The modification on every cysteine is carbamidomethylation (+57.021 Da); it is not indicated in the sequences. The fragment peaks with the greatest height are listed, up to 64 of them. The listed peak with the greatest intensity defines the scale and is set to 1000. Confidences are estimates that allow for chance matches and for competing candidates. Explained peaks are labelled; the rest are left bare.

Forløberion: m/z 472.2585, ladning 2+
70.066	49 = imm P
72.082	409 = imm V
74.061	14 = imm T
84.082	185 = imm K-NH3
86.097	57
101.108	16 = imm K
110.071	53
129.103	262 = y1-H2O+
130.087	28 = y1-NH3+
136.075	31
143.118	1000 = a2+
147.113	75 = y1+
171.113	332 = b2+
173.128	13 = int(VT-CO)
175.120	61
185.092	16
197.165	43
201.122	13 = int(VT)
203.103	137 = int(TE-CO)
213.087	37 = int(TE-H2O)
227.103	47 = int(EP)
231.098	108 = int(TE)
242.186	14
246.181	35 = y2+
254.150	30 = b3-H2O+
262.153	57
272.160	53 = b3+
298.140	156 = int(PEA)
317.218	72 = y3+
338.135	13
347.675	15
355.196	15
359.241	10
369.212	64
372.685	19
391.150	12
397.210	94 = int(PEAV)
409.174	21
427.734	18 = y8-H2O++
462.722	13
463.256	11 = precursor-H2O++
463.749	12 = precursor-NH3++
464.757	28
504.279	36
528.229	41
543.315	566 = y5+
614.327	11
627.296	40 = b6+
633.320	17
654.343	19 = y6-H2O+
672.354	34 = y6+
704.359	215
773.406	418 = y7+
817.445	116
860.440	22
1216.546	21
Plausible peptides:
* AVTEPEAVK - confident
Elemental formula: C41H70N10O15 | Calculated mass: 942.5022 Da | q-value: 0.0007 | Source protein: 5-methyltetrahydropteroyltriglutamate--homocysteine S-methyltransferase (SMACR_05345, A0A8S8ZWH3) | Species: Sordaria macrospora | Precursor neutral mass: 942.502 Da | Residues the ladder does not order: A1-V2, P5-E6

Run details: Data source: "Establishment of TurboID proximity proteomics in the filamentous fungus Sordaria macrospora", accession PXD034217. The sample derives from Sordaria macrospora. Protease: trypsin. Instrument for these spectra: Q Exactive HF. Where isotope peaks gave a fragment's charge, it was converted to its singly charged m/z.